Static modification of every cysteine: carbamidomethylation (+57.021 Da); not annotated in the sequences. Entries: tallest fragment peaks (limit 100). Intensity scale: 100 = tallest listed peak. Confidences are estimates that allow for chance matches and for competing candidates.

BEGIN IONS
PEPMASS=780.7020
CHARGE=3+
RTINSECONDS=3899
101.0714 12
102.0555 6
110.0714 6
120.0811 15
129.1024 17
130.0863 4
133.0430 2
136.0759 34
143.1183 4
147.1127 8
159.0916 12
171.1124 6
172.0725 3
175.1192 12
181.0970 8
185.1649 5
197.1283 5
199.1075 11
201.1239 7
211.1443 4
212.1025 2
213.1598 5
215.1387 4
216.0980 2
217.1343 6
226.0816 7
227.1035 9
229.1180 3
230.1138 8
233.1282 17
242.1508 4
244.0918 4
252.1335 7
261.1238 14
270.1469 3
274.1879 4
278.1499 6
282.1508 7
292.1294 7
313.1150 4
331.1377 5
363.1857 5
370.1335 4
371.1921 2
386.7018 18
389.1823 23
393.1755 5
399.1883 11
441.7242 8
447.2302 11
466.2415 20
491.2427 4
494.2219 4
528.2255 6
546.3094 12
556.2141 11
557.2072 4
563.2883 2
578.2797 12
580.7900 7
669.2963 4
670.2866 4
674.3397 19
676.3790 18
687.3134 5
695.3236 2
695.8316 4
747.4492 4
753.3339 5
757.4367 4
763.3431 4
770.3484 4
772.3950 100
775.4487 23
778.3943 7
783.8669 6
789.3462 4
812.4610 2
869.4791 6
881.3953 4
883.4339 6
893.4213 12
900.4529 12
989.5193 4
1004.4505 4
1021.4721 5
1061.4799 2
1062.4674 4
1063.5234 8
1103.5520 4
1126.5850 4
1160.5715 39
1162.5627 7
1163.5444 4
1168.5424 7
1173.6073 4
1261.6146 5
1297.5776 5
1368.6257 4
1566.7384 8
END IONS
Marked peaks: {"y1": 175.1192, "y4": 447.2302, "y5": 546.3094, "y7": 772.3950, "y7^2": 386.7018, "y8": 900.4529, "y9": 1063.5234, "y10": 1160.5715, "y10^2": 580.7900, "y11": 1261.6146, "b2": 244.0918, "b6": 687.3134, "y8-NH3": 883.4339, "y8-H2O^2": 441.7242, "b2-H2O": 226.0816, "b3-H2O": 313.1150, "b4-H2O": 370.1335, "b5-H2O": 556.2141, "b5-NH3": 557.2072, "b6-H2O": 669.2963, "b6-NH3": 670.2866, "b7-H2O": 770.3484, "b9-H2O": 1061.4799, "b9-NH3": 1062.4674, "a1": 102.0555, "a2": 216.0980, "int. TP-CO": 171.1124, "int. TP-H2O": 181.0970, "int. IT-H2O": 197.1283, "int. TP": 199.1075, "int. EV-CO": 201.1239, "int. TQ-H2O": 212.1025, "int. IT": 215.1387, "int. PE": 227.1035, "int. EV": 229.1180, "int. TQ": 230.1138, "int. PY-CO": 233.1282, "int. PY": 261.1238, "int. QY": 292.1294, "int. SGW": 331.1377, "int. PYQ": 389.1823, "int. TQY": 393.1755, "int. TQYT": 494.2219, "imm(Q)": 101.0714, "imm(Y)": 136.0759, "imm(W)": 159.0916}
Interpretation: ENSGWITQYTPYQPEVSQGR (99%)
Modified residues: none
Elemental formula: C103H150N28O35
Monoisotopic mass: 2339.0818 Da
Precursor error: +1.0 ppm
Explained intensity: 59%
Bond coverage: 10 of 19
Stretches of unproven order: E1-N2, S3-I6, T7-Y9, P14-E15, S17-G19

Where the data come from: Material from Homo sapiens was analysed. Conditions of this sample: material: liver tissue; method: LC-MS/MS, Q Exactive HF. MS2 fragmentation method: HCD.